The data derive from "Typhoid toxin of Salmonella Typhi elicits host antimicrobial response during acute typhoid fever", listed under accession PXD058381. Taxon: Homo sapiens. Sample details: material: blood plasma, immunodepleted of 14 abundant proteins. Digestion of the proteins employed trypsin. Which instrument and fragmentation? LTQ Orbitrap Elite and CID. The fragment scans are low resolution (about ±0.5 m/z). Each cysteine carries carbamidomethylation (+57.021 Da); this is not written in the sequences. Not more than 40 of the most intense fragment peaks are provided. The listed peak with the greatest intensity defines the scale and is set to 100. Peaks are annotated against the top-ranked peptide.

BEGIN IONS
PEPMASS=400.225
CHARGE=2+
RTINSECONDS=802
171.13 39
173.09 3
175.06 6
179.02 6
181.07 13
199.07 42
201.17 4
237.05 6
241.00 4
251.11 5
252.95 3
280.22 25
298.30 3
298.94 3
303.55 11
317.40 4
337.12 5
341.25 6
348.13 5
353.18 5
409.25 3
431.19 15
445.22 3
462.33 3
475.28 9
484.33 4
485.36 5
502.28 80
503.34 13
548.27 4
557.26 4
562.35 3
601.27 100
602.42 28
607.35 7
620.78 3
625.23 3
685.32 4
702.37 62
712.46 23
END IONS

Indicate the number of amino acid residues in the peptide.
A total of 7 residues.

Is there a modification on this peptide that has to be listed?
Nope.

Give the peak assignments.
175.06  y1
431.19  y3
502.28  y4
601.27  y5
702.37  y6
199.07  b2
625.23  b6
685.32  y6-17
181.07  b2-18
280.22  b3-18
607.35  b6-18
171.13  a2
503.34  y4 M+1
602.42  y5 M+1

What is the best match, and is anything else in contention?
{"PTVAQQR": "99%"}

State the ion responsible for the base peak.
Peak m/z 601.27 -> y5: the last 5 residues (VAQQR), charge 1+.

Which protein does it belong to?
Inter-alpha-trypsin inhibitor heavy chain H2 (ITIH2, P19823), residues 253 to 259.

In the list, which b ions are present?
b2 and b6.

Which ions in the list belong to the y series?
y1, y3, y4, y5 and y6.